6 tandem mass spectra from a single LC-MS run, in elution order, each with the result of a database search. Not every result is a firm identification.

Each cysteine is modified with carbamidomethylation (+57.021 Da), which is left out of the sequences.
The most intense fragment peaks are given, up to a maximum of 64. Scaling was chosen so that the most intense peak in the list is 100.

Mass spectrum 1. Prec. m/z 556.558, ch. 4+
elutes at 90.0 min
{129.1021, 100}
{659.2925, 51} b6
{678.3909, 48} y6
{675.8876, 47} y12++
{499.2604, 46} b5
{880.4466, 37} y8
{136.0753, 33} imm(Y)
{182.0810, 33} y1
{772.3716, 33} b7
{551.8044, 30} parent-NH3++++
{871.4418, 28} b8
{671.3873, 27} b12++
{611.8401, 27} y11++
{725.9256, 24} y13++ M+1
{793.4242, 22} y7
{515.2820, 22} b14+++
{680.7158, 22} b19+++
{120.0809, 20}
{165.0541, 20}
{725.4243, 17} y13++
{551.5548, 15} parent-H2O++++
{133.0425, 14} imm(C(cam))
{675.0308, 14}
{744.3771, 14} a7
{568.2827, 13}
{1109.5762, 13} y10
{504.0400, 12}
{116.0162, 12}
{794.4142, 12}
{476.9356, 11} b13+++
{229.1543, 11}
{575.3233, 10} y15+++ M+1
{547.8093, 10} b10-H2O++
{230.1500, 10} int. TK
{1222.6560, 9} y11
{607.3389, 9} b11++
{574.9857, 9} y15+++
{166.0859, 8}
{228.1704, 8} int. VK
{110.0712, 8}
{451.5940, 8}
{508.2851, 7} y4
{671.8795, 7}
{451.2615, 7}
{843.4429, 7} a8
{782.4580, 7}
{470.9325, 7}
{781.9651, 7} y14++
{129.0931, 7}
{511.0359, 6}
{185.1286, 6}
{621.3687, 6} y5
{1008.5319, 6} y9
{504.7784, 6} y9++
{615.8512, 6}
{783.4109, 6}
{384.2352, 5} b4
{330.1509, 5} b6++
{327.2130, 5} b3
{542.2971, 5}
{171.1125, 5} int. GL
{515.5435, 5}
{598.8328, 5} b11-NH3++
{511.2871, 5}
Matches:
1. RGLGDCLVKITKSDGIRGLY via the M+2 peak | 0.99
Chemical formula: C96H165N29O29S | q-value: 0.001 | Measured neutral mass: 2222.203 Da (M+2 peak) | Stretches of unproven order: R1-L3, R17-L19

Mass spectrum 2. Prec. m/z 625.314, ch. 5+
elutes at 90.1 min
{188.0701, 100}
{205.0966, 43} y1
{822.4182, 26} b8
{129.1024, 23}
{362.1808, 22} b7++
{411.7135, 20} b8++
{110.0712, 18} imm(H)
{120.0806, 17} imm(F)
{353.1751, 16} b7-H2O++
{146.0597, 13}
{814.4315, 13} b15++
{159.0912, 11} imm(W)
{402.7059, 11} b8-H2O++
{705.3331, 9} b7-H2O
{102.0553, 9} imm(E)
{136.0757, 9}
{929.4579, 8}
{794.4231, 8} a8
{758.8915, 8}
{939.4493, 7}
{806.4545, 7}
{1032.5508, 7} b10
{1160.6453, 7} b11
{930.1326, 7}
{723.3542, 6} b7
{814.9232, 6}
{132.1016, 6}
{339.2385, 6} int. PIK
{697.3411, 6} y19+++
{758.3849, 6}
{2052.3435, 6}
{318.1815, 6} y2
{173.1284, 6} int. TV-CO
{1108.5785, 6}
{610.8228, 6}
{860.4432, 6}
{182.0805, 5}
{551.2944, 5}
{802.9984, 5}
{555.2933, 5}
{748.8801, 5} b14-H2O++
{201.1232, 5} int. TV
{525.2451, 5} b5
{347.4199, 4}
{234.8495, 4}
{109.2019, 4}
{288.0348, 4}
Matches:
1. HRSGSPTVPIKPPCIPN(deam)GKENFSGGTSLW via the M+1 peak | 0.70
2. HRSGSPTVPIKPPCIPNGKEN(deam)FSGGTSLW via the M+1 peak | 0.15
Measured neutral mass: 3121.534 Da (M+1 peak)

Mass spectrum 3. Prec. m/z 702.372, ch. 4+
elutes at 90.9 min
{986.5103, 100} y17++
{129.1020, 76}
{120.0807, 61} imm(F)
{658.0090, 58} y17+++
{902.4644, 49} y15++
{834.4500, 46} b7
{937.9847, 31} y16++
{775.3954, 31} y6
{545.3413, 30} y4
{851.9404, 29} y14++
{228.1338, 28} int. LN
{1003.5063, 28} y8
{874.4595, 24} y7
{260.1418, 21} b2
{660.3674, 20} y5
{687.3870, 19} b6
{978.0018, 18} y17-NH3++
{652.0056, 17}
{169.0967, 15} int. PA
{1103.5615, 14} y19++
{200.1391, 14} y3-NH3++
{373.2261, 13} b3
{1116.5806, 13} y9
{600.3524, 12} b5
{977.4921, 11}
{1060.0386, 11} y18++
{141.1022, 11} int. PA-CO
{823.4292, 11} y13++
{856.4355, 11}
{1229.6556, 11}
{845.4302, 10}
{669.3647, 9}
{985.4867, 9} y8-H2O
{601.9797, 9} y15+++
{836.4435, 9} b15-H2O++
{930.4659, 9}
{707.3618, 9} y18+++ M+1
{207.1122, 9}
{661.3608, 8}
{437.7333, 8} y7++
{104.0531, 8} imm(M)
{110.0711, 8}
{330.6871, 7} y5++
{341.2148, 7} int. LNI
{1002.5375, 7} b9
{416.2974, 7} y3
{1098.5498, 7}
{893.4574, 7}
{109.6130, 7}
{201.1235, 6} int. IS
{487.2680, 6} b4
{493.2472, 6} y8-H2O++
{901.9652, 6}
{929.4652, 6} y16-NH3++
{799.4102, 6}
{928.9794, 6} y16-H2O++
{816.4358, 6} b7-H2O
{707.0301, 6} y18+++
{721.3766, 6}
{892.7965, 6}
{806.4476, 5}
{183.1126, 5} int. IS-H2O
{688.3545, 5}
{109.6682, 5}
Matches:
1. MKLNISFPATGCQKLIEVDDERKL via the M+1 peak | 0.99
Chemical formula: C122H205N33O38S2 | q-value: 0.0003 | Measured neutral mass: 2805.459 Da (M+1 peak) | Stretches of unproven order: M1-K2, C12-L15, R22-L24

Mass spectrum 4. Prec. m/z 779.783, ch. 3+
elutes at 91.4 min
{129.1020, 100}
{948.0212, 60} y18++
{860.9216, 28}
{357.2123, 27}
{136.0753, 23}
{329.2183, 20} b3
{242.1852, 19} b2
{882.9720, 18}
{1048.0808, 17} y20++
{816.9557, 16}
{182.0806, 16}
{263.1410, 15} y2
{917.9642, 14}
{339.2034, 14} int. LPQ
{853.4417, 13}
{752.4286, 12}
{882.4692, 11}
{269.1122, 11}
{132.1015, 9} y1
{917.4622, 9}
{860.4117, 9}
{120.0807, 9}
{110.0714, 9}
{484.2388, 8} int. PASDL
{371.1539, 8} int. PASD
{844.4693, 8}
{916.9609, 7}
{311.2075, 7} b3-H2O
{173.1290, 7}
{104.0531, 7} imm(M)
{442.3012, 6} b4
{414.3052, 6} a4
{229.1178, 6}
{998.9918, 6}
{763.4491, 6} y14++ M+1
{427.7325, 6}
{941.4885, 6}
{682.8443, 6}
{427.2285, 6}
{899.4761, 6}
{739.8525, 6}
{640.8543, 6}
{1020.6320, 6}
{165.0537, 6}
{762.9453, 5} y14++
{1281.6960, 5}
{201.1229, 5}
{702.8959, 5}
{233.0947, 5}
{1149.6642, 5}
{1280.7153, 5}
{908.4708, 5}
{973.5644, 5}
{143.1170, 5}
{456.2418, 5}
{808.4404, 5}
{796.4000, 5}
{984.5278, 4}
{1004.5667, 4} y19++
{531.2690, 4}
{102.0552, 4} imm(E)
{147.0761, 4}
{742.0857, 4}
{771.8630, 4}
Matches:
1. IKSIPASDLPQVRAKVAAVEML via the M+1 peak | 0.90
Chemical formula: C104H182N28O30S | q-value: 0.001 | Measured neutral mass: 2336.327 Da (M+1 peak) | Stretches of unproven order: I1-K2, P5-D8, L9-E20

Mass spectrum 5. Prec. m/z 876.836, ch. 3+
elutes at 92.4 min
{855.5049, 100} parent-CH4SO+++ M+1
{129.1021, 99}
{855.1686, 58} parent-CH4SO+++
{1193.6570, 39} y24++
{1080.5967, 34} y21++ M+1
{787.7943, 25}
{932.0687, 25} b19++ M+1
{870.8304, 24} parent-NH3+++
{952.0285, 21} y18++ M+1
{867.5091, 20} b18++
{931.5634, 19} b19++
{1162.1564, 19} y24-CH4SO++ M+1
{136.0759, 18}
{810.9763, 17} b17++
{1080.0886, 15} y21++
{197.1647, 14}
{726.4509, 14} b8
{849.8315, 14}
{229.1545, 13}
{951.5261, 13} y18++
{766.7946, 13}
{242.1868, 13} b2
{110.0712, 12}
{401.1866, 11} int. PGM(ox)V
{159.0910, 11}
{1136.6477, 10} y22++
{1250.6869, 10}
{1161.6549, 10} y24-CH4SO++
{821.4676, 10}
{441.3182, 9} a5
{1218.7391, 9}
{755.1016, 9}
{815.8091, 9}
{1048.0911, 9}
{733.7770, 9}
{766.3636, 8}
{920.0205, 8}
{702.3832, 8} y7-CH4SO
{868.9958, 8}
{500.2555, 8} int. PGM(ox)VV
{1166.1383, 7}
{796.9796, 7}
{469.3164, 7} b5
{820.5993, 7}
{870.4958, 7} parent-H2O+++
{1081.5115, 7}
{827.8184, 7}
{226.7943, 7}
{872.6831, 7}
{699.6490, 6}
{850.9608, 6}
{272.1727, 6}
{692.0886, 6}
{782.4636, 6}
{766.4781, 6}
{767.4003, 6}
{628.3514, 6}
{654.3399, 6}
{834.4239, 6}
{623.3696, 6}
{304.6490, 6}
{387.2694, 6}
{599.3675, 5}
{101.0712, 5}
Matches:
1. KIGGIGTVPVGRVETGVLKPGM(ox)VVTF via the M+1 peak | 0.90
Chemical formula: C119H203N31O33S | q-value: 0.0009 | Measured neutral mass: 2627.486 Da (M+1 peak) | Stretches of unproven order: K1-I2, G6-V8, P9-V17, P20-F26

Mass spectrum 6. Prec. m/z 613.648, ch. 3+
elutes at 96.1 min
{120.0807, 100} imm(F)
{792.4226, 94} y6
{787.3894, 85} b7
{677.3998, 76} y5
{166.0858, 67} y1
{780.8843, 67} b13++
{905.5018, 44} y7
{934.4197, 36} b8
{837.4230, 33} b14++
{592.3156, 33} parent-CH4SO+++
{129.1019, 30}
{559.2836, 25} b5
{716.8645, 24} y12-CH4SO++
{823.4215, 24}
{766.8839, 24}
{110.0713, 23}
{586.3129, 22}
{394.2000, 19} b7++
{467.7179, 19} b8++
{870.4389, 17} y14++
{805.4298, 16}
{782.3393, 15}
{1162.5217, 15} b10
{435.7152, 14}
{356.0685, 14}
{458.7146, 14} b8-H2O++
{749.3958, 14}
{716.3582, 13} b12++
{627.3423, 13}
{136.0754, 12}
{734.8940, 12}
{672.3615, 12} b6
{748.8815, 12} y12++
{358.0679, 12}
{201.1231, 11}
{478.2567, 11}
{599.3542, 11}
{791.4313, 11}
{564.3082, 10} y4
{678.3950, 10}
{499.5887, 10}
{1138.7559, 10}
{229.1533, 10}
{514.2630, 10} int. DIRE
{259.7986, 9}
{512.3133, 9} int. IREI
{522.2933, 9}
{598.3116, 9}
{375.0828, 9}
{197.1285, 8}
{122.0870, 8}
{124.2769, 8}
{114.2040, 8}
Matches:
1. VSRSELDM(ox)LDIREIF | 0.99
Chemical formula: C79H131N21O27S | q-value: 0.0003 | Measured neutral mass: 1837.922 Da | Stretches of unproven order: S2-R3, S4-E5

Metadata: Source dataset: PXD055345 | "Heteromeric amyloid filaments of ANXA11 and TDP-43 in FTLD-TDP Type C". organism=Homo sapiens. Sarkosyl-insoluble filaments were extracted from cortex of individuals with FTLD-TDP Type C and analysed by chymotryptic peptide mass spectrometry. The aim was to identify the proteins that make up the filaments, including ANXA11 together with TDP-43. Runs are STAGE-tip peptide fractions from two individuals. Conditions of this sample: material: prefrontal cortex, sarkosyl-insoluble filament extract; clinical group: FTLD-TDP type C; extract: sarkosyl-insoluble, chymotrypsin digest; fraction: 5. Digestion enzyme: chymotrypsin. Fragmentation: HCD; instrument: Q Exactive Plus.